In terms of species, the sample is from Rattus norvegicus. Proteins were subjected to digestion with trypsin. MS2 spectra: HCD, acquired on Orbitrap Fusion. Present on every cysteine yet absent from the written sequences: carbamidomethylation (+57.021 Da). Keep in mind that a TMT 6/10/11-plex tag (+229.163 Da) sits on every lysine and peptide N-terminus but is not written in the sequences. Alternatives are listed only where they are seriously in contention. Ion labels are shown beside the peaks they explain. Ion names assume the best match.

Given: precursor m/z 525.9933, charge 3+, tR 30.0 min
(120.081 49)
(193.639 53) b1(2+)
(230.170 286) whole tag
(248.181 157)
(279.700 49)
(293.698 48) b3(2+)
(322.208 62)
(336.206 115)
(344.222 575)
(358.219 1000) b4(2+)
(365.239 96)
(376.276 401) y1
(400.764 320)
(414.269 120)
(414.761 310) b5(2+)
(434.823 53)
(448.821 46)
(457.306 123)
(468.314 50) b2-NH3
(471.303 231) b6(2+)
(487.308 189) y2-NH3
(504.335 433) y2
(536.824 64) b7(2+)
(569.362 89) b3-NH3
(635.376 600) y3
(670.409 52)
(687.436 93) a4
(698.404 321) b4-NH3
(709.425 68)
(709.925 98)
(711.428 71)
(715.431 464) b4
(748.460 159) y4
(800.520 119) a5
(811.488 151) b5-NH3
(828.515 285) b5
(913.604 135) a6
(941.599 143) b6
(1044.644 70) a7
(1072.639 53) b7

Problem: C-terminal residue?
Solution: K, lysine.

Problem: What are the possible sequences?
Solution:
* RVTEIIMQK, probability 99%

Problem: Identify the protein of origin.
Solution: Kinesin-like protein KIF21A (Kif21a, D3ZCG2), residues 931 to 939; the same sequence is also encoded elsewhere (other genes: 1).

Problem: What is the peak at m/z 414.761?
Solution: The peak at m/z 414.761 is assigned to b5(2+), which represents the first 5 residues (RVTEI), charge 2+.